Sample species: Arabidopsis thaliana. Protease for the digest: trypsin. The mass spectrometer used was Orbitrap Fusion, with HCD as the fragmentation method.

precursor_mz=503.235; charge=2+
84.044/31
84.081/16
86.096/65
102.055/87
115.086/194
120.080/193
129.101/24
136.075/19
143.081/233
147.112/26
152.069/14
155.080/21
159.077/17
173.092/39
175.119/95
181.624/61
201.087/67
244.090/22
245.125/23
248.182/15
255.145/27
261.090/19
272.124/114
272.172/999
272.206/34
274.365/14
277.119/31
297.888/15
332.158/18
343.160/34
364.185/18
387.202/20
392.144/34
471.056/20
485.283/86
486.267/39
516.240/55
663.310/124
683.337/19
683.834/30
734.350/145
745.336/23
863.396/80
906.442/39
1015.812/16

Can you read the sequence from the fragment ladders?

Since the precursor at m/z 503.235 has charge 2+, its neutral mass is 1004.455 Da.

From a start of water plus a proton (19.018), the y ions read from the C-terminal end:
y1 175.119: +156.101 = R
y2 272.172: +97.053 = P
y3 387.202: +115.030 = D
y4 516.240: +129.038 = E
y5 663.310: +147.070 = F
y6 734.350: +71.040 = A
y7 863.396: +129.046 = E
Interval from the last y ion to the full peptide (MH+): 142.07 = maybe A + A

The b ladder begins at 1.007 (a proton) and is read from the N-terminus:
b2 143.081: +142.074 = maybe A + A
b3 272.124: +129.043 = E
b4 343.160: +71.036 = A

That gives <gap 142.074>EAFEDPR; these steps do not settle the rest.

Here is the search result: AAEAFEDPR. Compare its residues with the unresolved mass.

AA weighs 142.074, for the gap of 142.074.
Calculated mass 1004.456 Da; observed 1004.455 Da.

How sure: 99%
Fragment annotation:
- 84.044: Imm-E-H2O
- 102.055: Imm-E
- 115.086: a2
- 120.080: Imm-F
- 143.081: b2
- 173.092: int. AE-CO
- 175.119: y1
- 201.087: int. AE
- 255.145: y2-NH3
- 272.124: b3
- 272.172: y2
- 277.119: int. FE
- 332.158: y5 2+
- 343.160: b4
- 387.202: y3
- 392.144: int. FED
- 516.240: y4
- 663.310: y5
- 734.350: y6
- 863.396: y7